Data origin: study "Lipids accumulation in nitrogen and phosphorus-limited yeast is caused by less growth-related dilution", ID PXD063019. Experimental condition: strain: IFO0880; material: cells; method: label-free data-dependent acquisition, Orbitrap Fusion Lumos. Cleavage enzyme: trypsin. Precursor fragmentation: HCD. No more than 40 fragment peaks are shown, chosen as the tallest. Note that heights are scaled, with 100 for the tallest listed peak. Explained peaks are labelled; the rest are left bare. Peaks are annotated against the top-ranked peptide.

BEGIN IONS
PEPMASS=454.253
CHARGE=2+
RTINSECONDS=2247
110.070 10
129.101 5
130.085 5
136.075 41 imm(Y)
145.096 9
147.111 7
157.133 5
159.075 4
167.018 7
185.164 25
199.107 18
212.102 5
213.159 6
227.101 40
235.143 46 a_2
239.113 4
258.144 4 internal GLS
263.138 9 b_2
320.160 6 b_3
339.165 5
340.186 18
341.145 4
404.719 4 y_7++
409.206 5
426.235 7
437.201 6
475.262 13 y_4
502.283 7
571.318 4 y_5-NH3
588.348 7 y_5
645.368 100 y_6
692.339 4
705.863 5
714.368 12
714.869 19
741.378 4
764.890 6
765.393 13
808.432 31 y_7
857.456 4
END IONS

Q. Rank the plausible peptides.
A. VYGLSNVR
Match confidence: highly likely, 95%

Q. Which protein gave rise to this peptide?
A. BY PROTMAP: gi|647402285|emb|CDR48567.1| RHTO0S18e02960g1_1 [Rhodosporidium toruloides] (FGENESH: predicted gene_4.17, A0A0K3CCW3, Rhodotorula toruloides), residues 581 to 588 (not unique: other genes encoding it, 2).

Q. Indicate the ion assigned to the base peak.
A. m/z 645.368 represents y_6, namely the last 6 residues (GLSNVR), charge 1+.

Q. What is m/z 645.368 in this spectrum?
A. m/z 645.368 is y_6: the last 6 residues (GLSNVR), charge 1+.